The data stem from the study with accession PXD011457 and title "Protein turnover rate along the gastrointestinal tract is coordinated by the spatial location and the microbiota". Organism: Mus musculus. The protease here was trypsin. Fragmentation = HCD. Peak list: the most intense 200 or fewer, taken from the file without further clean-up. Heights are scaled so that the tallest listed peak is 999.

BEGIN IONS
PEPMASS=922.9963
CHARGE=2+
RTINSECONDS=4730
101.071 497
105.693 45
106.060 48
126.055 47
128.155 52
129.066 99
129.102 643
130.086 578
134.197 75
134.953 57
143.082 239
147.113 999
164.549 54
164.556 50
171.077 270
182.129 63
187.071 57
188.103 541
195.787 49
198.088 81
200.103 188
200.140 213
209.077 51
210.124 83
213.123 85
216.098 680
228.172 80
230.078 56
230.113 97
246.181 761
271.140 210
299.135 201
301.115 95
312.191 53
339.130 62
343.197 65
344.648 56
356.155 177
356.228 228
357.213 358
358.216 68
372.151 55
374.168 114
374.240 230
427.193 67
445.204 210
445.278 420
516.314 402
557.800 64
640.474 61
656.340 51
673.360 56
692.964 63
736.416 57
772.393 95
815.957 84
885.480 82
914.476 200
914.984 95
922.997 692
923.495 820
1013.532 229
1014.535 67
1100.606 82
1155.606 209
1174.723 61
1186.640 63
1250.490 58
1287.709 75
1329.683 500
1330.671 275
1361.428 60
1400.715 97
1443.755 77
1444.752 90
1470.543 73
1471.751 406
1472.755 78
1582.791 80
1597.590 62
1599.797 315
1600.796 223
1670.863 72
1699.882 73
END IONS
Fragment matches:
mz,ion
147.113,y1 +K
246.181,y2 +V
374.240,y3 +Q
445.278,y4 +A
516.314,y5 +A
1287.709,y12
736.416,y14^2 +AL
216.098,b2 +NT
374.168,b4 +TG
445.204,b5 +A
1100.606,b11
1329.683,b13 +ND
1400.715,b14 +A
1471.751,b15 +A
1599.797,b16 +Q
129.102,y1-18
130.086,y1-17
228.172,y2-18
356.228,y3-18
357.213,y3-17
198.088,b2-18
299.135,b3-18
356.155,b4-18
427.193,b5-18
656.340,b13-18^2
1582.791,b16-17
188.103,a2
1443.755,a15
914.476,prec-17^2
922.997,prec^2
129.066,int GA
143.082,int AA
187.071,int DA
200.103,int AQ
230.078,int ND
230.113,int TGA
271.140,int AAQ
301.115,int AND
343.197,int TGAL
372.151,int ANDA
101.071,Q immonium
358.216,y3-17+i
914.984,prec-17^2+i
923.495,prec^2+i
1444.752,a15+i
1472.755,b15+i
1600.796,b16+i
Candidate: NTTGALTTRLANDAAQVK
Est. probability: 99%
Other contenders: nothing close
Modified residues: none | Chemical formula: C76H133N25O28 | Theoretical neutral mass: 1843.9752 Da | Error: +1.5 ppm | Bonds covered: 10 of 17 | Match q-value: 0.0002 | From protein: ATP-dependent translocase ABCB1 (Abcb1a, P21447) | Residues: 805-822 | Precursor neutral mass: 1843.978 Da | Order taken from the database: N1-T2, T3-G4, T7-A11, N12-D13